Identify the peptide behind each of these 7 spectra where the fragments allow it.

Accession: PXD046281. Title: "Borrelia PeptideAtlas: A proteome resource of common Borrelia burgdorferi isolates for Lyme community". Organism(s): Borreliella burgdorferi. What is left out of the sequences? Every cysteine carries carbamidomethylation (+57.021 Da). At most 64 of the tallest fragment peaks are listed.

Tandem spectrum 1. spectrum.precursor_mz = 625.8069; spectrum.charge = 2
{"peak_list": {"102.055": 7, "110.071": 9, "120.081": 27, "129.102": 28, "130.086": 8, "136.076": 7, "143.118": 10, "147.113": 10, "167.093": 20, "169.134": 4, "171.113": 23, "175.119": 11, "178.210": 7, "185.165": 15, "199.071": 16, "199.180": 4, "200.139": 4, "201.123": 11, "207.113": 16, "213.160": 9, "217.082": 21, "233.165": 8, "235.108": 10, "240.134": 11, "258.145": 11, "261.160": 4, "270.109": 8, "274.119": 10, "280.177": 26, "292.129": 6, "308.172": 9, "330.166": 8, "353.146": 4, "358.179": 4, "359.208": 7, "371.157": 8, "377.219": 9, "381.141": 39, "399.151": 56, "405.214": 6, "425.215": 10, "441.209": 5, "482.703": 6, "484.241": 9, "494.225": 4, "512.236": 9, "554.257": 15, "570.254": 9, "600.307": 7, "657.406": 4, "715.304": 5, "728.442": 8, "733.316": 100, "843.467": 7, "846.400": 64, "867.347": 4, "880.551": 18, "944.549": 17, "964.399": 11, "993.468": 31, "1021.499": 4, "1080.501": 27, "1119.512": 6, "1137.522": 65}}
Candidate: (+42.01)-KSFELY(+79.97)ITK
Estimated probability: 90%
Also possible: (+42.01)-KSFELYIT(+79.97)K, probability 10%
Share of listed intensity explained: 29%
Marked peaks (best match): 147.11 y1; 846.40 y6; 993.47 y7; 1080.50 y8; 171.11 b1; 258.15 b2; 405.21 b3; 129.10 y1-H2O; 130.09 y1-NH3; 240.13 b2-H2O; 143.12 a1; 377.22 a3; 102.06 immonium E; 120.08 immonium F; 136.08 immonium Y

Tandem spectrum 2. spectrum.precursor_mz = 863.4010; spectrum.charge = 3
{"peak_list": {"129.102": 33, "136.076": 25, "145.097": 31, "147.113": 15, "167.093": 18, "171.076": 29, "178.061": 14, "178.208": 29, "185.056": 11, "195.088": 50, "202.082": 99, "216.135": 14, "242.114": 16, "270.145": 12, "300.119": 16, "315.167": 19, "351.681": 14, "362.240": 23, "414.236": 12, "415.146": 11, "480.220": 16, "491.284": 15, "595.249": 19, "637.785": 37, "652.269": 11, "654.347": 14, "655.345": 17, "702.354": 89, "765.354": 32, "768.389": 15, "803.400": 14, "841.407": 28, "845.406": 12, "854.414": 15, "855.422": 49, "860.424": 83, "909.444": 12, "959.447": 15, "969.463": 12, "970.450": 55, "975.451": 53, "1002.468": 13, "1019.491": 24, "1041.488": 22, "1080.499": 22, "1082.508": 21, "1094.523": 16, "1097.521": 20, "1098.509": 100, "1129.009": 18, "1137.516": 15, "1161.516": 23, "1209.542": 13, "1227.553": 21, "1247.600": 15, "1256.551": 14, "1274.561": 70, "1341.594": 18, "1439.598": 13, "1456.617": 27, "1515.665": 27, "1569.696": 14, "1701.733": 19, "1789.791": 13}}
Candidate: SNLNNQKGYLDNEGAN(+0.98)SNYESKK
Estimated probability: 98%
Also possible: -
Share of listed intensity explained: 47%
Marked peaks: 147.11 y1; 362.24 y3; 491.28 y4; 654.35 y5; 768.39 y6; 855.42 y7; 970.45 y8; 1041.49 y9; 1098.51 y10; 1227.55 y11; 1341.59 y12; 1456.62 y13; 1569.70 y14; 1789.79 y16; 959.45 y17(2+); 1080.50 y19(2+); 1137.52 y20(2+); 202.08 b2; 315.17 b3; 1019.49 b9; 1247.60 b11; 129.10 y1-H2O; 1209.54 y11-H2O; 1439.60 y13-NH3; 1129.01 y20-NH3(2+); 185.06 b2-NH3; 1002.47 b9-NH3; 765.35 b14-H2O(2+); 216.14 SK internal; 136.08 immonium Y

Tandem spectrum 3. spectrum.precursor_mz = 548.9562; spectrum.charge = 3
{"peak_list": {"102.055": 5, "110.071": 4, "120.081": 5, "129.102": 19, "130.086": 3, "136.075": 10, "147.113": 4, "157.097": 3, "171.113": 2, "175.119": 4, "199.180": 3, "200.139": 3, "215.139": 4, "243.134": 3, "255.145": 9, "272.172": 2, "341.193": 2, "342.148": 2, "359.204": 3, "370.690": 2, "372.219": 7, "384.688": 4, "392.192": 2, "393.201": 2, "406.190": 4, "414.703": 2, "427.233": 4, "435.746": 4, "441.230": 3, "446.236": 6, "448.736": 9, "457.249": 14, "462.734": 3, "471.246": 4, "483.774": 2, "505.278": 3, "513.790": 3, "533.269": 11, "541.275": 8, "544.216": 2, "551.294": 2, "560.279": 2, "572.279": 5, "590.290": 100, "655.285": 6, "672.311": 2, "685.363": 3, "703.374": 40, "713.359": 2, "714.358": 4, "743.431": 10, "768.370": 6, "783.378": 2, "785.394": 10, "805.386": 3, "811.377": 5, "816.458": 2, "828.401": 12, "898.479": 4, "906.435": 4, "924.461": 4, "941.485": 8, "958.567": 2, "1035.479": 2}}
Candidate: no reliable match

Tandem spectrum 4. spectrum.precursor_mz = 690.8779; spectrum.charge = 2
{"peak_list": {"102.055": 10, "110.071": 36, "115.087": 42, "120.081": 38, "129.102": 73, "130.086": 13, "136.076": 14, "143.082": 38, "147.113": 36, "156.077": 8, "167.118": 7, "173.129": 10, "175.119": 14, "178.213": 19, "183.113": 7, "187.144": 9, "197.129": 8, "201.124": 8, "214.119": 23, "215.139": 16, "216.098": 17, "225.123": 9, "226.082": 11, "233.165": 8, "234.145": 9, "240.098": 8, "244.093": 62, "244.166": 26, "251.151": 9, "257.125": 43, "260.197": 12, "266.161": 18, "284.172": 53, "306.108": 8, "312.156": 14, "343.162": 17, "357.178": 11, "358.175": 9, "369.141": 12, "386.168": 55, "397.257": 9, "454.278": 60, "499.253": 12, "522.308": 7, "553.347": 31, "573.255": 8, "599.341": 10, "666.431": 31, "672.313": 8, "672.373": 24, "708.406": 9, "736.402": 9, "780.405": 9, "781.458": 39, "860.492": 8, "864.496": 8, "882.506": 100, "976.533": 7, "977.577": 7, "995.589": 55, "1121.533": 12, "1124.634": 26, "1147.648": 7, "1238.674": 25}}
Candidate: (+42.01)-VN(+0.98)ELTDIVGLHK
Estimated probability: 85%
Also possible: -
Share of listed intensity explained: 48%
Marked peaks: 147.11 y1; 284.17 y2; 397.26 y3; 454.28 y4; 553.35 y5; 666.43 y6; 781.46 y7; 882.51 y8; 995.59 y9; 1124.63 y10; 129.10 y1-H2O; 130.09 y1-NH3; 266.16 y2-H2O; 864.50 y8-H2O; 977.58 y9-H2O; 187.14 LT-CO internal; 197.13 LT-H2O internal; 215.14 LT internal; 251.15 LH internal; 102.06 immonium E; 110.07 immonium H

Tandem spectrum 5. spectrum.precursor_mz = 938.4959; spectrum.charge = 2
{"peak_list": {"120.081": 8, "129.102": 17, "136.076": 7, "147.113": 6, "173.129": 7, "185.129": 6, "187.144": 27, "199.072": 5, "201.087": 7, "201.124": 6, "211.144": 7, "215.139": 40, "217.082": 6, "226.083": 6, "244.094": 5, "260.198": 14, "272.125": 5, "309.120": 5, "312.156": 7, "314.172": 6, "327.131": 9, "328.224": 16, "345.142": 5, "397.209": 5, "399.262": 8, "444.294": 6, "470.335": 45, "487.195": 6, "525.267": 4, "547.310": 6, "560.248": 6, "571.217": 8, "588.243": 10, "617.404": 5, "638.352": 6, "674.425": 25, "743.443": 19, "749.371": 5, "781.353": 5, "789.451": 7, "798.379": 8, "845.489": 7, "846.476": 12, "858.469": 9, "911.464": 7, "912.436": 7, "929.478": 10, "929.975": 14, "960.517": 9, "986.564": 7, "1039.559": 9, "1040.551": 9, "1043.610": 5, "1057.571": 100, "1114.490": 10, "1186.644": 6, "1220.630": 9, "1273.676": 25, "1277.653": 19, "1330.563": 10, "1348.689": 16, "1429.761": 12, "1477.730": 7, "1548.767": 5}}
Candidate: TLLAEAGYPNGN(+0.98)GFPILK
Estimated probability: 95%
Also possible: TLLAEAGYPN(+0.98)GNGFPILK, probability 5%
Share of listed intensity explained: 62%
Marked peaks (best match): 147.11 y1; 260.20 y2; 470.34 y4; 617.40 y5; 674.43 y6; 789.45 y7; 846.48 y8; 960.52 y9; 1057.57 y10; 1220.63 y11; 1277.65 y12; 1348.69 y13; 1477.73 y14; 1548.77 y15; 215.14 b2; 328.22 b3; 399.26 b4; 129.10 y1-H2O; 1040.55 y10-NH3; 638.35 b7-H2O; 187.14 a2; 185.13 LA internal; 201.09 AE internal; 211.14 PI internal; 272.13 AEA internal; 314.17 LAE internal; 588.24 PNGN(+0.98)GF internal; 120.08 immonium F; 136.08 immonium Y

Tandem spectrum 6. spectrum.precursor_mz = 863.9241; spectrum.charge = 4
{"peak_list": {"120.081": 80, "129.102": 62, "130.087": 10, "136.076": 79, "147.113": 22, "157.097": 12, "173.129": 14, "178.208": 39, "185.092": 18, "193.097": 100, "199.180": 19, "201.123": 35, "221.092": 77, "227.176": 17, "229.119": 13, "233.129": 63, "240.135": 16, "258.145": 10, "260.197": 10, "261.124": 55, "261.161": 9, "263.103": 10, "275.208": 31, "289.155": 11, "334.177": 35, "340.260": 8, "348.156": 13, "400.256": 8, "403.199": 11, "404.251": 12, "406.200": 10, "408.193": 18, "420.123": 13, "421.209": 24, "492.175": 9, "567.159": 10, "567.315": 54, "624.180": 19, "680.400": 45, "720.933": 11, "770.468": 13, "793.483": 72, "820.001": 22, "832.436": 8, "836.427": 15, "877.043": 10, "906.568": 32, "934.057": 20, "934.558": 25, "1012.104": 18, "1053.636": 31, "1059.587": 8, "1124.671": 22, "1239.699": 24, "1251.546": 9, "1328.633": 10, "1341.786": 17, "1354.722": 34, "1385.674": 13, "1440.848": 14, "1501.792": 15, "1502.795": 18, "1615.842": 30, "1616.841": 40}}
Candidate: not identified

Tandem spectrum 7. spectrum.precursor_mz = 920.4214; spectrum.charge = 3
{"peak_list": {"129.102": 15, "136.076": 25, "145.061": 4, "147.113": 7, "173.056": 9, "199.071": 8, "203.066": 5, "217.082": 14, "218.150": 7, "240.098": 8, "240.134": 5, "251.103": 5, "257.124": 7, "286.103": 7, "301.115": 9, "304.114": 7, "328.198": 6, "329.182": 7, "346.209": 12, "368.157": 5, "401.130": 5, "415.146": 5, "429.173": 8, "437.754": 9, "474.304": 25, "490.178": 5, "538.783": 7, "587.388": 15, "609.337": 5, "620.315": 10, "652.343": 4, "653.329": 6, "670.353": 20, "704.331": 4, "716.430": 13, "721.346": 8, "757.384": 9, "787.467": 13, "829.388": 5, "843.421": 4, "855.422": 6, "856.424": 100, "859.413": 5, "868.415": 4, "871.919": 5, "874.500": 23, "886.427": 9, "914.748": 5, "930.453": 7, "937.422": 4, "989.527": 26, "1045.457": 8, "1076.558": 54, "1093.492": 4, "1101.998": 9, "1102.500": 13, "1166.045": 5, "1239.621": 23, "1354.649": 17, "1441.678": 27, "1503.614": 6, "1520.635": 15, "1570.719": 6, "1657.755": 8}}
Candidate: (+42.01)-EQ(+0.98)QKISESESESDYSDSAEIKQAK
Estimated probability: 75%
Also possible: (+42.01)-EQQ(+0.98)KISESESESDYSDSAEIKQAK, probability 15%
Marked peaks (best match): 147.11 y1; 218.15 y2; 346.21 y3; 474.30 y4; 587.39 y5; 716.43 y6; 787.47 y7; 874.50 y8; 437.75 y8(2+); 989.53 y9; 1076.56 y10; 538.78 y10(2+); 1239.62 y11; 620.32 y11(2+); 1354.65 y12; 1441.68 y13; 721.35 y13(2+); 1570.72 y14; 1657.76 y15; 829.39 y15(2+); 937.42 y17(2+); 1045.46 y19(2+); 1102.00 y20(2+); 1166.05 y21(2+); 1102.50 b9; 1520.64 b13; 129.10 y1-H2O; 328.20 y3-H2O; 329.18 y3-NH3; 1093.49 y20-NH3(2+); 914.75 p-NH3(3+); 199.07 SE-H2O internal; 203.07 SD internal; 217.08 SE internal; 251.10 YS internal; 286.10 SES-H2O internal; 304.11 SES internal; 136.08 immonium Y